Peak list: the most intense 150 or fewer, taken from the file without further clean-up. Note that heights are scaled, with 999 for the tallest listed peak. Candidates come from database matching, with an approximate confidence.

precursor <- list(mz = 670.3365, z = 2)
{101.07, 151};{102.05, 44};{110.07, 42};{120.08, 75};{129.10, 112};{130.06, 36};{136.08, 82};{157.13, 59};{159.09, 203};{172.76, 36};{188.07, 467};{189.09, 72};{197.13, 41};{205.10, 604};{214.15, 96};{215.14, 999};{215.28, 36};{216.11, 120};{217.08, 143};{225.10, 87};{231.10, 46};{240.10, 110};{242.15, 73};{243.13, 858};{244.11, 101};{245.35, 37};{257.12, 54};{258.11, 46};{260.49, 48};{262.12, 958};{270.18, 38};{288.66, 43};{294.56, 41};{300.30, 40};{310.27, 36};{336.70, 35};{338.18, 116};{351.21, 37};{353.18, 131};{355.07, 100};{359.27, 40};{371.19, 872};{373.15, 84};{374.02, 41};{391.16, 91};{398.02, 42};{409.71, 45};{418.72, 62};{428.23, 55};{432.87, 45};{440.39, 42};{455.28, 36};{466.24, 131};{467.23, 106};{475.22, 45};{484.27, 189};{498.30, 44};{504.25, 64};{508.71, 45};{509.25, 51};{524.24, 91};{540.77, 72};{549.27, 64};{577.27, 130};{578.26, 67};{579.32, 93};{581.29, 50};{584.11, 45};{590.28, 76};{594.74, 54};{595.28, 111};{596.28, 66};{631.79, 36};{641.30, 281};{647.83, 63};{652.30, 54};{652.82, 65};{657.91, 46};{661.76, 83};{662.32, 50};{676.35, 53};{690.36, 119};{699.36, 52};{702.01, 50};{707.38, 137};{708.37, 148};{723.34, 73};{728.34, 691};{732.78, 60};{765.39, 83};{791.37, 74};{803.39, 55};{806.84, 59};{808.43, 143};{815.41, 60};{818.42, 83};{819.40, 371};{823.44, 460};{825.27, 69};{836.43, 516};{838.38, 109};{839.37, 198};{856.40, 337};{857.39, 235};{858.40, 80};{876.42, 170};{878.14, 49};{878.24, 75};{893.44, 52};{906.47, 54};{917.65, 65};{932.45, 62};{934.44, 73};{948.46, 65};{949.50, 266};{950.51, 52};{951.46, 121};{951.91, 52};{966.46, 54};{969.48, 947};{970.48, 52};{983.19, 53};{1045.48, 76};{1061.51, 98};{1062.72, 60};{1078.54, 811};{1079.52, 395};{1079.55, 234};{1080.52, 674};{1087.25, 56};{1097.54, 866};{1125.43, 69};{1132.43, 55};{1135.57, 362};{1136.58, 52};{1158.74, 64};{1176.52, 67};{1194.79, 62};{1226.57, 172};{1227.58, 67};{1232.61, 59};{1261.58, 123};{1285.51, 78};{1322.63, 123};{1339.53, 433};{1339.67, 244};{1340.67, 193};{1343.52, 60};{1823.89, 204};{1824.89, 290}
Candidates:
* LEQLQSHIEGW (confidence 99%)
Chemical formula: C60H90N16O19; Theoretical neutral mass: 1338.6568 Da; Precursor mass error: +1.2 ppm; Intensity explained: 64%; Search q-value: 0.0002; Source protein: Phosphatidylinositol 3,4,5-trisphosphate-dependent Rac exchanger 1 protein (PREX1, Q8TCU6); Species: Homo sapiens; Precursor neutral mass: 1338.658 Da; Residues the ladder does not order: none
Peak identities: 205.10 = y1 | 262.12 = y2 | 391.16 = y3 | 504.25 = y4 | 641.30 = y5 | 728.34 = y6 | 856.40 = y7 | 969.48 = y8 | 1097.54 = y9 | 549.27 = y9^2 | 1226.57 = y10 | 243.13 = b2 | 371.19 = b3 | 484.27 = b4 | 699.36 = b6 | 836.43 = b7 | 418.72 = b7^2 | 949.50 = b8 | 1078.54 = b9 | 1135.57 = b10 | 244.11 = y2-H2O | 373.15 = y3-H2O | 838.38 = y7-H2O | 839.37 = y7-NH3 | 951.46 = y8-H2O | 1079.52 = y9-H2O | 1080.52 = y9-NH3 | 540.77 = y9-NH3^2 | 353.18 = b3-H2O | 818.42 = b7-H2O | 819.40 = b7-NH3 | 409.71 = b7-H2O^2 | 215.14 = a2 | 808.43 = a7 | 1339.67 = precursor | 214.15 = internal QL-CO | 225.10 = internal SH | 240.10 = internal EQ-H2O | 242.15 = internal QL | 258.11 = internal EQ | 338.18 = internal SHI | 466.24 = internal LQSH | 467.23 = internal SHIE | 101.07 = immonium Q | 102.05 = immonium E | 110.07 = immonium H | 159.09 = immonium W | 950.51 = b8 isotope | 970.48 = y8 isotope | 1079.55 = b9 isotope | 1136.58 = b10 isotope | 1227.58 = y10 isotope | 1340.67 = precursor isotope

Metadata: This one is from Homo sapiens. The study asks whether proteasome-catalyzed peptide cis-splicing generates HLA class I-bound HIV-1 epitopes on infected cells. HLA-I peptides were immunoprecipitated from HIV-1-infected and uninfected human cell lines (C8166 T cells and CD4.221 single HLA allele transfectants) and sequenced de novo by LC-MS/MS to find spliced viral peptides. Conditions of this sample: strain: C8166; material: T cell line cells; treatment: HIV-1 IIIB infection; extract: HLA class I-bound peptides (W6/32 immunoprecipitation). Note that the peptides were measured with no protease digestion. Measurements were performed with Orbitrap Fusion Lumos as the instrument.